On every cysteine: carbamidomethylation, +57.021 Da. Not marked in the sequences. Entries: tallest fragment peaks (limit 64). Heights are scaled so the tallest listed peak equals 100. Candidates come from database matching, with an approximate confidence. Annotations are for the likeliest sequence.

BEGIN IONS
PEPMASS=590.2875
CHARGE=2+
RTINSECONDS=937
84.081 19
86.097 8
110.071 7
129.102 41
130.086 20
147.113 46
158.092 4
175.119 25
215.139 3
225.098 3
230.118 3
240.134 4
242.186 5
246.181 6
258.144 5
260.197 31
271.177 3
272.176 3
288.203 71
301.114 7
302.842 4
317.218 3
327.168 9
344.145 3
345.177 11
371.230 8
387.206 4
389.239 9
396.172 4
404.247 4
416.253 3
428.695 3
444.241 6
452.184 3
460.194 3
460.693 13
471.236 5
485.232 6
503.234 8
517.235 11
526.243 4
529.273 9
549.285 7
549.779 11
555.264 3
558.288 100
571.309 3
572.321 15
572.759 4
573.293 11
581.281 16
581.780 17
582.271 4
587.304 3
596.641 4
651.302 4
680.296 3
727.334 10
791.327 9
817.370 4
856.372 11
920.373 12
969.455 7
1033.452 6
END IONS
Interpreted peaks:
84.08,Imm-K-NH3
86.10,Imm-L/I
129.10,y1-H2O
130.09,y1-NH3
147.11,y1
240.13,b2-H2O
242.19,y2-H2O
258.14,b2
260.20,y2
371.23,y3-H2O
389.24,y3
396.17,b6^2+
452.18,b7-NH3^2+
460.69,b7^2+
517.24,b8^2+
526.24,y8^2+
529.27,b4
558.29,parent-CH4SO^2+
581.28,parent-H2O^2+
581.78,parent-NH3^2+
587.30,y5-CH4SO
651.30,y5
727.33,b6-CH4SO
791.33,b6
920.37,b7
1033.45,b8
Peptide call: KERDM[+15.9949]DELK (very high, 99%)
PTMs: oxidation on M5
Elemental formula: C47H82N14O19S
Calculated mass: 1178.5601 Da
Share of listed intensity explained: 59%
Cleavages seen: 6 of 8
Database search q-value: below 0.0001
From protein: Sodium/potassium-transporting ATPase subunit alpha-1 (Atp1a1, Q8VDN2)
Location: 28-36
Protein's organism: Mus musculus
Precursor neutral mass: 1178.560 Da
Residues the ladder does not order: R3-D4, M5-D6

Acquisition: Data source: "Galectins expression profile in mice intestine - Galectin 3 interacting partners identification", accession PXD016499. Source species: Mus musculus. The study asks whether glycolipid- and galectin-driven (GL-Lect) endocytosis operates in mouse intestinal enterocytes. Galectins in jejunum enterocyte lysates were enriched with lactose beads and identified by MS. His-tagged galectin-3 bound to jejunum (versus PBS alone) was pulled down with Ni-NTA to identify its binding partners. Jejunum enterocyte lysates (Triton X-100/NP40); lactose-agarose pull-down with on-bead trypsin/LysC digestion, or Gal3-His Ni-NTA pull-down, SDS-PAGE band, in-gel digestion, StageTip desalting; nanoLC-MS/MS on Q Exactive HF-X or Orbitrap Fusion. Recorded for this sample: strain: C57BL/6; material: jejunum enterocytes. The protein sample was treated with trypsin for digestion. These are HCD spectra.